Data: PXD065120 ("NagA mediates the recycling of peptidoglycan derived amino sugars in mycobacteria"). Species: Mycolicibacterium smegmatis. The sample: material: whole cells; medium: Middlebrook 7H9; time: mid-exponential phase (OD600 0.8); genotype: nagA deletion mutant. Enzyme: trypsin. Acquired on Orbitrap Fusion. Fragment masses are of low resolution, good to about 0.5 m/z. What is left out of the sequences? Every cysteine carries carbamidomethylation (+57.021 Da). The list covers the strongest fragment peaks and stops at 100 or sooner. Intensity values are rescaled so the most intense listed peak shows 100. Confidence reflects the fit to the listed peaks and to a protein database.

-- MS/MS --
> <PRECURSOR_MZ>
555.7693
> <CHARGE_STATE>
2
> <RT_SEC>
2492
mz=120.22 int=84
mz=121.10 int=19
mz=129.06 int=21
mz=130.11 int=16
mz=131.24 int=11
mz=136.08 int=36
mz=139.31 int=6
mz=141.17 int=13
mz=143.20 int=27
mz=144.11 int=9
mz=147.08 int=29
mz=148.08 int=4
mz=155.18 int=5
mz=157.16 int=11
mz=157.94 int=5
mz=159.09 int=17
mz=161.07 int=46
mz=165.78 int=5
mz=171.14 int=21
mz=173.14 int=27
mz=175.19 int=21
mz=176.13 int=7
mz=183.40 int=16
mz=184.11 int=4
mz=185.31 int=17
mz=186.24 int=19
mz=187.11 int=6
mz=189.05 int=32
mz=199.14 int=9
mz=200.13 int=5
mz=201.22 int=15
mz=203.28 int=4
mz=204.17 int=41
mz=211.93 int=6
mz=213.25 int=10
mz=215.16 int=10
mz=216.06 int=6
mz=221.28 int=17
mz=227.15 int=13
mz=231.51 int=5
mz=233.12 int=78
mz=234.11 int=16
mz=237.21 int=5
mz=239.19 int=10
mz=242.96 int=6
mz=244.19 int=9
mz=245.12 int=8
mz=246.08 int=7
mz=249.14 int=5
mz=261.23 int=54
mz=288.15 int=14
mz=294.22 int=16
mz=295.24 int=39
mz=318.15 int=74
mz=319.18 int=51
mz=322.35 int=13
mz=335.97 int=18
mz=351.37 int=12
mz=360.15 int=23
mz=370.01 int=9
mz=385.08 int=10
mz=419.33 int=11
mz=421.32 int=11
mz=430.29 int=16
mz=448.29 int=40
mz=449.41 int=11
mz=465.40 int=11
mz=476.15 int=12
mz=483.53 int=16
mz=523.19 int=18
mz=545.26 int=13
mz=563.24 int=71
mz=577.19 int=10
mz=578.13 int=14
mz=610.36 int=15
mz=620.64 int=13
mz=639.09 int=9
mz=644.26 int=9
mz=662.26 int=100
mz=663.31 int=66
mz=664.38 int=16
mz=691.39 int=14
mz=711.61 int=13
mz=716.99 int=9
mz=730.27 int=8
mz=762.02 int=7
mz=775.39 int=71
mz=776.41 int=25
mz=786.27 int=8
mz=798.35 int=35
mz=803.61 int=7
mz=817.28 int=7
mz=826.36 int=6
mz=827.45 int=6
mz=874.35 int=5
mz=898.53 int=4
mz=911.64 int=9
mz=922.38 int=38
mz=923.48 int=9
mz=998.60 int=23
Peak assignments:
| m/z | ion |
|---|---|
| 147.08 | y1 |
| 204.17 | y2 |
| 319.18 | y3 |
| 448.29 | y4 |
| 563.24 | y5 |
| 662.26 | y6 |
| 775.39 | y7 |
| 922.38 | y8 |
| 189.05 | b2 |
| 129.06 | y1-H2O |
| 545.26 | y5-H2O |
| 644.26 | y6-H2O |
| 171.14 | b2-H2O |
| 318.15 | b3-H2O |
| 161.07 | a2 |
| 421.32 | a4 |
| 120.22 | imm(F) |
| 449.41 | y4 iso1 |
| 776.41 | y7 iso1 |
| 923.48 | y8 iso1 |
Proposed peptides:
- STFLVDEDGK: 99%
Mods: none; Chemical formula: C48H75N11O19; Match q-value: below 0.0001; Organism: Mycolicibacterium smegmatis; Measured neutral mass: 1109.524 Da